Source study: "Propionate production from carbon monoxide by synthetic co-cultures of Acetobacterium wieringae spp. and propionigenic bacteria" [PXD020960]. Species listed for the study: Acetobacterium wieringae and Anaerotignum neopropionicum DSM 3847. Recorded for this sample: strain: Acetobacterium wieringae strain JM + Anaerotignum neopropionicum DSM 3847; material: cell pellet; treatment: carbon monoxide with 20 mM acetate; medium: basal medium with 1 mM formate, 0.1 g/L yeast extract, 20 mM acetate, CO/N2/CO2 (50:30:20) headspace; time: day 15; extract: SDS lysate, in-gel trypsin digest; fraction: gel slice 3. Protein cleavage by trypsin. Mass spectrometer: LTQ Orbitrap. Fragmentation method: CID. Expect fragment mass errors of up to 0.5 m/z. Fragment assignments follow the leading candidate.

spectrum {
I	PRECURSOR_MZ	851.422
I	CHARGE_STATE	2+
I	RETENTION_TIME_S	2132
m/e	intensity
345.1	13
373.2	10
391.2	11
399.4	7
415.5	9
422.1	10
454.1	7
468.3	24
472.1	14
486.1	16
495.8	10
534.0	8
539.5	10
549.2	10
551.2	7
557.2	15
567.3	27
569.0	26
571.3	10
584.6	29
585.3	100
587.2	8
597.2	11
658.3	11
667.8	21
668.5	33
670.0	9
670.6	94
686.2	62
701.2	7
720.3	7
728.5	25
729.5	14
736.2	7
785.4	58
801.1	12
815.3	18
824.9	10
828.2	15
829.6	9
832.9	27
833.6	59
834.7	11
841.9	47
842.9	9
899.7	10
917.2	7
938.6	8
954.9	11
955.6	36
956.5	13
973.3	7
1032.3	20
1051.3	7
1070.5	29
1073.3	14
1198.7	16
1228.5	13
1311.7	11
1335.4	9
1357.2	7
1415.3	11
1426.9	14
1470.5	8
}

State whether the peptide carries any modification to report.
Modifications to report: none.

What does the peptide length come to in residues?
A total of 15 residues.

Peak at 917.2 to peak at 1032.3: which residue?
A gap of 115.1 fits aspartate (D), residue mass 115.0.

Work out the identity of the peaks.
670.6	y6+
785.4	y7+
841.9	p-H2O++
955.6	y9+
1070.5	y10+
1032.3	b9+
1198.7	y11+
1426.9	y13+
345.1	y3+
1228.5	b11+
956.5	y9+ iso1
1311.7	y12+
391.2	b3+
373.2	b3-H2O+
938.6	y9-NH3+
1470.5	b13+
917.2	b8+

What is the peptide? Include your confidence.
1. FQDIQDVADPVELGR [near certain]

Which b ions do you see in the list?
b3, b8, b9, b11 and b13.